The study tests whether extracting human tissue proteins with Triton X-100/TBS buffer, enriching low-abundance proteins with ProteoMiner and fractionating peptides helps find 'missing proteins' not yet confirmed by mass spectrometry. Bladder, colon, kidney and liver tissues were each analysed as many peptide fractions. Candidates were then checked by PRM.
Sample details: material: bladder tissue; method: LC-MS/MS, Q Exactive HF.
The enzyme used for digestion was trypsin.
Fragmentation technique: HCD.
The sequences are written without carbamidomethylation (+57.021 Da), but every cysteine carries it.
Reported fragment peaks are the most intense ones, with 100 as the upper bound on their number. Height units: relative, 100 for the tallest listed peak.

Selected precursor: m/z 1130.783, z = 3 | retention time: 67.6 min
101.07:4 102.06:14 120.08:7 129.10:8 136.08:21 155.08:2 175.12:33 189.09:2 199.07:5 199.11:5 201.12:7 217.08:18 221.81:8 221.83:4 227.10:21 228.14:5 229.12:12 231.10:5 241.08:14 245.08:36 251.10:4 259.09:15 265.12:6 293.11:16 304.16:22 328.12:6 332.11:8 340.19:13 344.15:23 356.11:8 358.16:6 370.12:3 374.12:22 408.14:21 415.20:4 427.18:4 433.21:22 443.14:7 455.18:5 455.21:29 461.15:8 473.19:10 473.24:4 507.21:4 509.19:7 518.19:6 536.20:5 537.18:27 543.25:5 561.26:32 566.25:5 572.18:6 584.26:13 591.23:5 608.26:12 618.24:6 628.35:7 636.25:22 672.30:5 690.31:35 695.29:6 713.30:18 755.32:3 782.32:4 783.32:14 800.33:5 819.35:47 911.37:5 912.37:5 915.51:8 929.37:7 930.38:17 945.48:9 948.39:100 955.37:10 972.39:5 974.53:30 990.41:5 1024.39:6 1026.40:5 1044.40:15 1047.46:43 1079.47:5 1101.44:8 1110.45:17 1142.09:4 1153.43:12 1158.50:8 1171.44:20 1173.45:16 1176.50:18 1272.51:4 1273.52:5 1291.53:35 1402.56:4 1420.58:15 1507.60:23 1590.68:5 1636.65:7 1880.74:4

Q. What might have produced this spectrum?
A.
  YEDEVFGDSEPELDEESEDEVEEEQEER, probability 0.99

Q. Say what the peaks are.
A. 101.07 [imm Q], 102.06 [imm E], 120.08 [imm F], 136.08 [imm Y], 175.12 [y1], 189.09 [int(SE-CO)], 199.07 [int(SE-H2O)], 199.11 [int(EP-CO)], 201.12 [int(EV-CO)], 217.08 [int(SE)], 227.10 [int(EP)], 229.12 [int(EV)], 231.10 [int(EE-CO)], 241.08 [int(EE-H2O)], 245.08 [int(ED)], 259.09 [int(EE)], 265.12 [a2], 293.11 [b2], 304.16 [y2], 332.11 [int(DSE)], 340.19 [int(PEL)], 344.15 [int(DEV)], 356.11 [int(EDE-H2O)], 358.16 [int(ELD)], 374.12 [int(EDE)], 408.14 [b3], 415.20 [y3-H2O], 433.21 [y3], 455.21 [int(PELD)], 461.15 [int(DEES)], 473.19 [int(EDEV)], 509.19 [a4], 537.18 [b4], 543.25 [y4-H2O], 561.26 [y4], 584.26 [int(PELDE)], 608.26 [a5], 618.24 [b5-H2O], 636.25 [b5], 672.30 [y5-H2O], 690.31 [y5], 713.30 [int(PELDEE)], 755.32 [a6], 783.32 [b6], 819.35 [y6], 930.38 [y7-H2O], 948.39 [y7], 955.37 [b8], 1024.39 [b9-H2O], 1047.46 [y8], 1101.44 [y18-H2O 2+], 1110.45 [y18 2+], 1153.43 [b10-H2O], 1158.50 [y9-H2O], 1171.44 [b10], 1176.50 [y9], 1273.52 [y10-H2O], 1291.53 [y10], 1402.56 [y11-H2O], 1420.58 [y11], 1507.60 [y12], 1636.65 [y13]

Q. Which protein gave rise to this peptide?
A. Ras GTPase-activating protein-binding protein 2 (G3BP2, Q9UN86), residues 133 to 160.

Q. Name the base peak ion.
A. m/z 948.39 represents y7, namely the last 7 residues (EEEQEER), charge 1+.